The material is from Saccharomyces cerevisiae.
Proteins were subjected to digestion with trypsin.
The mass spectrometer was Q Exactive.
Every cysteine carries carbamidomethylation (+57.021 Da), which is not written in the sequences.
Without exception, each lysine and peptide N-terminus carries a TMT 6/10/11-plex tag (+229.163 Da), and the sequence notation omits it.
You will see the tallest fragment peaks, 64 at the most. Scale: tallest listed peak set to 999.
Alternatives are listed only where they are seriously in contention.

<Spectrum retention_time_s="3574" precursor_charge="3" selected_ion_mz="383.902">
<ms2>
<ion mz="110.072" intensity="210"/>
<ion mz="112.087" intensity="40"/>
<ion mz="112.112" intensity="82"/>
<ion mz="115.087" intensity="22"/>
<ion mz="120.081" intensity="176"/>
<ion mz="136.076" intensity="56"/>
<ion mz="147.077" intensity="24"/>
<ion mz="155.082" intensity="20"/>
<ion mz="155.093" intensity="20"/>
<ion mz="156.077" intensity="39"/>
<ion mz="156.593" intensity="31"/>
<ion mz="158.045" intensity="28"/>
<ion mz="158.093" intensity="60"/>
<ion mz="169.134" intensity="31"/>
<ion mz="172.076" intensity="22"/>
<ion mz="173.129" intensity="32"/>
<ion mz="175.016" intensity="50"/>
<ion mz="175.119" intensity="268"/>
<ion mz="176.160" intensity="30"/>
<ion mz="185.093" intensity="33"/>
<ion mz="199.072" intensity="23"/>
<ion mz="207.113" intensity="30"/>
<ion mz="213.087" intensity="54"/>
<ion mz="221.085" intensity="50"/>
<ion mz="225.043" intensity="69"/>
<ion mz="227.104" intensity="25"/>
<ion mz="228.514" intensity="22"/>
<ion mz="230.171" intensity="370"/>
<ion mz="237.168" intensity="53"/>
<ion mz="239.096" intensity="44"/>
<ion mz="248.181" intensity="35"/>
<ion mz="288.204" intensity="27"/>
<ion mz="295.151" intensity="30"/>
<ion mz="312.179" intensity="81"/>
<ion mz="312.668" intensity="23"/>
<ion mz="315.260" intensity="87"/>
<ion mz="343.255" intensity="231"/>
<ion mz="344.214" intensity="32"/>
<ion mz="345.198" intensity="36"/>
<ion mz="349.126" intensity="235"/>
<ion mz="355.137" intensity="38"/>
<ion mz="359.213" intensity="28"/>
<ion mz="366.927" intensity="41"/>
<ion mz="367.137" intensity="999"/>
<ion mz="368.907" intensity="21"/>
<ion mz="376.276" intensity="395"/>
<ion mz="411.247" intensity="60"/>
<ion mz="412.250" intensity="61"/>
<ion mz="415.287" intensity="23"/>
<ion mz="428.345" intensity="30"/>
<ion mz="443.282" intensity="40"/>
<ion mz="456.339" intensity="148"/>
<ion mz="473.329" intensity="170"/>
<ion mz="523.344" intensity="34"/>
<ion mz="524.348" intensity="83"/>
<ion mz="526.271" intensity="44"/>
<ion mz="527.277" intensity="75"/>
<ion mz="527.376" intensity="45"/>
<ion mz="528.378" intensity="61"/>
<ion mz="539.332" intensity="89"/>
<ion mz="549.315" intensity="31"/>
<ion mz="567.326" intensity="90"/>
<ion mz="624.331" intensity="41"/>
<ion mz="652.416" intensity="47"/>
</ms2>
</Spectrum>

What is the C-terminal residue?
Arginine (R).

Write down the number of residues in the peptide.
Length: 8 residues.

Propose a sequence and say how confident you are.
1. LLAPDVHR: 99%

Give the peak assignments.
175.119 is y1; 312.179 is y2; 156.593 is y2²⁺; 411.247 is y3; 526.271 is y4; 343.255 is b1; 456.339 is b2; 527.376 is b3; 158.093 is y1-NH3; 295.151 is y2-NH3; 315.260 is a1; 428.345 is a2; 110.072 is imm. H; 112.087 is imm. R-NH3; 230.171 is whole tag

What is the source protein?
Ribose-phosphate pyrophosphokinase 3 (PRS3, P38689), residues 8 to 15.

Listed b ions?
b1, b2 and b3.

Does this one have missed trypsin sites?
No site was missed.